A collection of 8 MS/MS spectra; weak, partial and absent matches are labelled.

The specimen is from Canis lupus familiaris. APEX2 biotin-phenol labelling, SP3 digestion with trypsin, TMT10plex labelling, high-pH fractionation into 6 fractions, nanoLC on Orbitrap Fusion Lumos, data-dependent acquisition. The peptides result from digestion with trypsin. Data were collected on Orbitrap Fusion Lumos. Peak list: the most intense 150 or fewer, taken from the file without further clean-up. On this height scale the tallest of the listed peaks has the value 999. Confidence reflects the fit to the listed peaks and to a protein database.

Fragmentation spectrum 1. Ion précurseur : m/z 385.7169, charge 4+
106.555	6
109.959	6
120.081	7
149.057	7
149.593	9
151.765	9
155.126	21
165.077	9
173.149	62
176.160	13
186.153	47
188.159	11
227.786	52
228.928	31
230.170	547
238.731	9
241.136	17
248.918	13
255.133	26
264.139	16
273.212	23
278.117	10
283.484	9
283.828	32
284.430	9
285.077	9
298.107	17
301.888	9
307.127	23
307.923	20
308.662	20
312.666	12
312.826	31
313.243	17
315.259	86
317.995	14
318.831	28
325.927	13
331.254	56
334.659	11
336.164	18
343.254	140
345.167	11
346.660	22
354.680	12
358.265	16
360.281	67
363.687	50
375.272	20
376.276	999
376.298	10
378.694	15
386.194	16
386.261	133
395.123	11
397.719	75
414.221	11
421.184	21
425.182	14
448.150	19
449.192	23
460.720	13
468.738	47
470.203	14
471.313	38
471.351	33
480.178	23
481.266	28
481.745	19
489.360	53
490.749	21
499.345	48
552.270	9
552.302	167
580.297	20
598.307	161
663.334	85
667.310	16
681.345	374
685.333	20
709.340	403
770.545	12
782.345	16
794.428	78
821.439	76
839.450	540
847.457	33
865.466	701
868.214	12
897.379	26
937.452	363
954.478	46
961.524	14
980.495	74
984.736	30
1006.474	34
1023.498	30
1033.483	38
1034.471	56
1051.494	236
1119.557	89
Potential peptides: {"[+229.1629]-LQAEIDNIK[+229.1629], carrying a calcium ion in place of two protons (+37.947 Da) at an undetermined site": "90%"}
Explained peaks: y(1)+ at 376.28 | intact tag at 230.17 | b(4)+ at 709.34 | a(4)+ at 681.35 | b(6)+ at 937.45 | b(7)+ at 1051.49 | b(1)+ at 343.25 | a(1)+ at 315.26 | y(6)-H2O+ at 980.50 | b(7)-NH3+ at 1034.47 | y(2)+ at 489.36 | b(2)+ at 471.31 | b(7)-H2O+ at 1033.48 | y(2)-H2O+ at 471.35 | a(7)+ at 1023.50 | internal-QAE[+37.9469]I at 480.18 | y(6)-H2O++ at 490.75 | y(1)-H2O+ at 358.27

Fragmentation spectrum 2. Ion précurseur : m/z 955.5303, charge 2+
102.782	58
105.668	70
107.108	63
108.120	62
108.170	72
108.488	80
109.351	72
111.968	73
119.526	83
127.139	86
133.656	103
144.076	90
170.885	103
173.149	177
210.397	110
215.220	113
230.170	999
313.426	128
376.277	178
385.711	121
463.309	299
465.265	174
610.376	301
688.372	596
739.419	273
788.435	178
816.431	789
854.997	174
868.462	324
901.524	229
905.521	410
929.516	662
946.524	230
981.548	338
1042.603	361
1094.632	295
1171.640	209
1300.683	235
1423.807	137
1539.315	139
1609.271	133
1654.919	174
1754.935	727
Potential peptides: {"[+229.1629]-TK[+100.0160]EQILEEFSK[+229.1629]": "90%"}
Chemical formula: C80[13C]8H142N16[15N]2O28 | Error: +0.5 ppm | Intensity explained: 66% | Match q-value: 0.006
Explained peaks: intact tag at 230.17 | b(4)+ at 816.43 | b(5)+ at 929.52 | b(3)+ at 688.37 | b(6)+ at 1042.60 | y(6)+ at 981.55 | y(5)+ at 868.46 | y(3)+ at 610.38 | y(2)+ at 463.31 | y(7)+ at 1094.63 | y(4)+ at 739.42 | b(8)+ at 1300.68 | precursor-H2O++ at 946.52 | a(5)+ at 901.52 | b(7)+ at 1171.64 | y(1)+ at 376.28 | a(4)+ at 788.44 | b(5)++ at 465.27 | reporter at 127.14

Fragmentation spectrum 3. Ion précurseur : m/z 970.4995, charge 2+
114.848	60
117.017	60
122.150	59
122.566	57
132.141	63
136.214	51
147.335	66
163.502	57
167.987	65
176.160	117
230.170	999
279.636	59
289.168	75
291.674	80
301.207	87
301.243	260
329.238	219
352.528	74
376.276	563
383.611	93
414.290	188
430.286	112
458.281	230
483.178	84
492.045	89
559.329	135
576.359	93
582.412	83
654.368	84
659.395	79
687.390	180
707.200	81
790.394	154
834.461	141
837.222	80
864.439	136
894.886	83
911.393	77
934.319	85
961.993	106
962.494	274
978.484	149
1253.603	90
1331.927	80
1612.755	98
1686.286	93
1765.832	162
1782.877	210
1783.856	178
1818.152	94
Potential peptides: {"[+229.1629]-VETQFQNGH[+15.9949]YDK[+229.1629]": "75%"}
Explained peaks: intact tag at 230.17 | y(1)+ at 376.28 | a(1)+ at 301.24 | b(2)+ at 458.28 | b(1)+ at 329.24 | b(4)+ at 687.39 | y(4)-NH3+ at 790.39 | y(6)+ at 978.48 | b(5)+ at 834.46 | y(5)+ at 864.44 | b(3)+ at 559.33 | a(2)+ at 430.29 | precursor-NH3++ at 961.99 | y(8)+ at 1253.60 | y(3)+ at 654.37 | a(4)+ at 659.40

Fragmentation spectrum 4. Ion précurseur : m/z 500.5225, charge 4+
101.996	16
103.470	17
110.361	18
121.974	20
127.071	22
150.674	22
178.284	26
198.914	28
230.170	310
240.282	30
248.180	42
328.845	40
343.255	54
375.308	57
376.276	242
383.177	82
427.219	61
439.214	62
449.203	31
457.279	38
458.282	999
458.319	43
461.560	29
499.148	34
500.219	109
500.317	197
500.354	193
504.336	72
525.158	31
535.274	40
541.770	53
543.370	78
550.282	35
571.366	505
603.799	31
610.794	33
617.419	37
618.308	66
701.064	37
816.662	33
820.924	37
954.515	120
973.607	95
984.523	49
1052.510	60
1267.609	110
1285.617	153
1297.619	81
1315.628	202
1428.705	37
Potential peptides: {"[+229.1629]-LDIISEDISELQK[+229.1629] and a calcium ion in place of two protons (+37.947 Da), position not fixed by the fragments": "90%"}
Explained peaks: b(2)+ at 458.28 | b(3)+ at 571.37 | intact tag at 230.17 | y(1)+ at 376.28 | y(9)+ at 1315.63 | y(9)-H2O+ at 1297.62 | a(3)+ at 543.37 | y(2)+ at 504.34 | y(5)-H2O++ at 427.22 | b(1)+ at 343.26 | y(7)-NH3++ at 541.77 | y(6)+ at 984.52 | y(10)+ at 1428.71 | y(3)+ at 617.42 | y(7)++ at 550.28

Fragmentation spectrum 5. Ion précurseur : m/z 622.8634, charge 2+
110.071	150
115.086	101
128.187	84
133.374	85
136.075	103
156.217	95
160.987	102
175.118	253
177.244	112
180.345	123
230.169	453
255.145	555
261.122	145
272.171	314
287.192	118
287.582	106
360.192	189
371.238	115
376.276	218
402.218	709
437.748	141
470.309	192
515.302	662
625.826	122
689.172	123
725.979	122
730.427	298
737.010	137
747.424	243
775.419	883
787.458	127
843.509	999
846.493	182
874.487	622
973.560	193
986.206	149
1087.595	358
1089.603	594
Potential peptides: {"[+229.1629]-GDLP[+15.9949]FVVPR": "75%"}
Explained peaks: y(7)+ at 843.51 | b(5)+ at 775.42 | b(2)+ at 402.22 | b(3)+ at 515.30 | b(6)+ at 874.49 | y(2)-NH3+ at 255.15 | intact tag at 230.17 | y(2)+ at 272.17 | y(6)+ at 730.43 | y(1)+ at 175.12 | a(5)+ at 747.42 | b(7)+ at 973.56 | y(4)+ at 470.31 | internal-P[+15.9949]FV at 360.19 | a(6)+ at 846.49 | internal-P[+15.9949]F at 261.12 | b(1)+ at 287.19 | y(3)+ at 371.24

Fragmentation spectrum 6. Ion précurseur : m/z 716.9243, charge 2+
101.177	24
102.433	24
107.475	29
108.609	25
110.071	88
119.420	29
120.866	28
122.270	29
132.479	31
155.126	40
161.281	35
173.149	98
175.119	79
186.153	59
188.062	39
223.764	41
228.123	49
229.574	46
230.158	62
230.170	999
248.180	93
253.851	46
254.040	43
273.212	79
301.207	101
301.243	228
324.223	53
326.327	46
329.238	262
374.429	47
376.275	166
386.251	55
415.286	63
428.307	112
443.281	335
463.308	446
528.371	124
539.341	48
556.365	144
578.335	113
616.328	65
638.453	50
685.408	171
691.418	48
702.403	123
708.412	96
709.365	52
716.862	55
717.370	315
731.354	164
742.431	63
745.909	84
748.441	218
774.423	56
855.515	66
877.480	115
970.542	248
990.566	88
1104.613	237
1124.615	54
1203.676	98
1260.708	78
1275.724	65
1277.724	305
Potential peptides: {"[+229.1629]-VNIEGLDSK[+229.1629]": "99%"}
Chemical formula: C57[13C]8H111N13[15N]2O20 | Error: +0.1 ppm | Intensity explained: 58% | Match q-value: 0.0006 | Specificity: one end was not made by the enzyme
Explained peaks: intact tag at 230.17 | y(2)+ at 463.31 | b(2)+ at 443.28 | b(1)+ at 329.24 | b(7)+ at 970.54 | y(8)+ at 1104.61 | a(1)+ at 301.24 | y(5)+ at 748.44 | b(4)+ at 685.41 | y(1)+ at 376.28 | b(3)+ at 556.37 | a(3)+ at 528.37 | y(6)+ at 877.48 | y(3)+ at 578.34 | precursor-NH3++ at 708.41 | y(7)+ at 990.57 | b(6)+ at 855.52 | a(2)+ at 415.29 | b(5)+ at 742.43 | y(4)+ at 691.42 | b(3)-NH3+ at 539.34

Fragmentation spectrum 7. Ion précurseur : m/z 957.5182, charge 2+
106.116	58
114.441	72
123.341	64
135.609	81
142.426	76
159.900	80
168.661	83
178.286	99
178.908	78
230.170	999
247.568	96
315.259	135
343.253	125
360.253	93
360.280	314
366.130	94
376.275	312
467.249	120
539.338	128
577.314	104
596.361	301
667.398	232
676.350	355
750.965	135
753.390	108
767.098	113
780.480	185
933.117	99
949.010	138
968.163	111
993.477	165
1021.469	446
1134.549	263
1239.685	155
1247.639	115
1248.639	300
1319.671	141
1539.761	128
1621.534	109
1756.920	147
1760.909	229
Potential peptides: {"[+229.1629]-IW[+31.9898]DSEEILAGYK[+229.1629]": "90%"}
Chemical formula: C82[13C]8H138N16[15N]2O27 | Error: +1.6 ppm | Intensity explained: 54% | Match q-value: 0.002
Explained peaks: intact tag at 230.17 | b(6)+ at 1021.47 | b(3)+ at 676.35 | y(1)+ at 376.28 | y(3)+ at 596.36 | b(7)+ at 1134.55 | y(4)+ at 667.40 | y(5)+ at 780.48 | a(6)+ at 993.48 | precursor-NH3++ at 949.01 | a(1)+ at 315.26 | y(2)+ at 539.34 | b(1)+ at 343.25 | b(8)+ at 1247.64

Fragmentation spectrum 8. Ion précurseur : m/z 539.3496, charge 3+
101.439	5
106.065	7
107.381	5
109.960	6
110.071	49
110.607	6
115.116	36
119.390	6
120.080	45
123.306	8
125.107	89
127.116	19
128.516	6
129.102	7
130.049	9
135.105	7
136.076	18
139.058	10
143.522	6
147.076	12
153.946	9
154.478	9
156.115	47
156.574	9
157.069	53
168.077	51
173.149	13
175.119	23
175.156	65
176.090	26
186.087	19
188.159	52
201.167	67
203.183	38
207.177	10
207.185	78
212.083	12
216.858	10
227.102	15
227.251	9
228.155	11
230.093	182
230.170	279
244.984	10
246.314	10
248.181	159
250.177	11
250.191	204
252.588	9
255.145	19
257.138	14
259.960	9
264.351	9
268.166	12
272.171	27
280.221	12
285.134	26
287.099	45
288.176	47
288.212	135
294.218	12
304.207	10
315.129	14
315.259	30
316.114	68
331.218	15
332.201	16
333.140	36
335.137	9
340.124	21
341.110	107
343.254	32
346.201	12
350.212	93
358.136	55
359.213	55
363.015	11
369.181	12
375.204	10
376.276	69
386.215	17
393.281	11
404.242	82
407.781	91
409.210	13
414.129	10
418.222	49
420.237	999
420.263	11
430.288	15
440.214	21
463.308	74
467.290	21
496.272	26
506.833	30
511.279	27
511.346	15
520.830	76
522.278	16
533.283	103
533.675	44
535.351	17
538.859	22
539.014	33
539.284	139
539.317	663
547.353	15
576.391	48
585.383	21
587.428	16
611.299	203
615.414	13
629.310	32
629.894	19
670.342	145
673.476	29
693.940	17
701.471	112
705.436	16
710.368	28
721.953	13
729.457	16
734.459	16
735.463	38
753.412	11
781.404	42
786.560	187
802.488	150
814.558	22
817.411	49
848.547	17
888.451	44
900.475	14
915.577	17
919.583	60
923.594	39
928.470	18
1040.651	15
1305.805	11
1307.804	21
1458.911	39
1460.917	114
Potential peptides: {"[+229.1629]-K[+229.1629]NLPEISK[+229.1629]": "95%"}
Chemical formula: C65[13C]12H133N14[15N]3O19 | Error: -0.5 ppm | Intensity explained: 18% | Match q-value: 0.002 | Specificity: one end was not made by the enzyme
Explained peaks: intact tag at 230.17 | a(3)+ at 786.56 | y(5)+ at 802.49 | b(2)+ at 701.47 | b(3)++ at 407.78 | b(5)++ at 520.83 | y(2)+ at 463.31 | y(1)+ at 376.28 | y(3)+ at 576.39 | precursor-NH3+++ at 533.68 | a(2)+ at 673.48 | b(3)+ at 814.56 | y(6)+ at 915.58 | y(4)+ at 705.44 | b(1)+ at 587.43 | b(5)+ at 1040.65 | y(5)+++ at 268.17 | b(1)++ at 294.22